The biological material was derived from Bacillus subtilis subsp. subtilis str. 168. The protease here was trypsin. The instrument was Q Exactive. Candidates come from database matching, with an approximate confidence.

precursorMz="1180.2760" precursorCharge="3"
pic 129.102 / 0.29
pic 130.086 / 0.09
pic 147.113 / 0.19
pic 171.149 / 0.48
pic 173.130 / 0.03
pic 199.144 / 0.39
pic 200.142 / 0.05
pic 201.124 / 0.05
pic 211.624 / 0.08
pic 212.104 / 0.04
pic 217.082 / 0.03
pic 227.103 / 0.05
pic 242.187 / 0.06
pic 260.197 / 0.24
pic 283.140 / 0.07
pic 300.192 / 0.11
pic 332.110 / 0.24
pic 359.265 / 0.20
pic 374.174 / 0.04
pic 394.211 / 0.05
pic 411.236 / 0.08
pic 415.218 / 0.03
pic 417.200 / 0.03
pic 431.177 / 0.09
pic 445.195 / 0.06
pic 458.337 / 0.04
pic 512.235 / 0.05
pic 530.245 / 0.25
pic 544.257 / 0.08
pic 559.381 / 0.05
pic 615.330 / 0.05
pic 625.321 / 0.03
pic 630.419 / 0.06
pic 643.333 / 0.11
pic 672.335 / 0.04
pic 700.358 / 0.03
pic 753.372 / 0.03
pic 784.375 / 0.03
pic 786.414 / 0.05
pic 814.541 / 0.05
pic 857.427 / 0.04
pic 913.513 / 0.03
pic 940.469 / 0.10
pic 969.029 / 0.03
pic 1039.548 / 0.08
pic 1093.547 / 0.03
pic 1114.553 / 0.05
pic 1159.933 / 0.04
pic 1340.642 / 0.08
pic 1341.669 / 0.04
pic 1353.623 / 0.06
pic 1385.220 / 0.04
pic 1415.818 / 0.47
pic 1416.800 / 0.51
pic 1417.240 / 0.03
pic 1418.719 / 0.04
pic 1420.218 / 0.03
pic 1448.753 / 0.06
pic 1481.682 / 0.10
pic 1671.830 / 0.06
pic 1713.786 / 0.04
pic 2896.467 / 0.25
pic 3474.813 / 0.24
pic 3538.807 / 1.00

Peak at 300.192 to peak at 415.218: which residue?
A gap of 115.026 fits aspartate (D), residue mass 115.027.

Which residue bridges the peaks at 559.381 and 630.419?
Gap 71.038: alanine (A), residue mass 71.037.

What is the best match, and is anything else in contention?
1) VVTDDIGASYYRPEM(ox)PNAKPEFIDALATVVLK (prob. 99%)

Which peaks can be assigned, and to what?
147.11 -> y1; 260.20 -> y2; 359.27 -> y3; 458.34 -> y4; 559.38 -> y5; 630.42 -> y6; 814.54 -> y8; 1415.82 -> y13; 913.51 -> y17++; 1420.22 -> y25++; 2896.47 -> y26; 1448.75 -> y26++; 199.14 -> b2; 300.19 -> b3; 415.22 -> b4; 530.25 -> b5; 643.33 -> b6; 700.36 -> b7; 1340.64 -> b12; 1713.79 -> b15; 129.10 -> y1-H2O; 130.09 -> y1-NH3; 242.19 -> y2-H2O; 512.24 -> b5-H2O; 625.32 -> b6-H2O; 753.37 -> b8-H2O; 171.15 -> a2; 3538.81 -> parent; 173.13 -> int. VT-CO; 201.12 -> int. VT; 212.10 -> int. PN; 217.08 -> int. TD; 227.10 -> int. PE; 283.14 -> int. PNA; 332.11 -> int. TDD; 374.17 -> int. PEF; 411.24 -> int. PNAK; 431.18 -> int. VTDD; 445.20 -> int. TDDI

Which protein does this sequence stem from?
Coproporphyrin III ferrochelatase (cpfC, P32396), residues 275 to 306.

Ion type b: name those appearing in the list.
b2, b3, b4, b5, b6, b7, b12 and b15.

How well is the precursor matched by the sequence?
Theoretical m/z 1180.2761; mass error -0.1 ppm.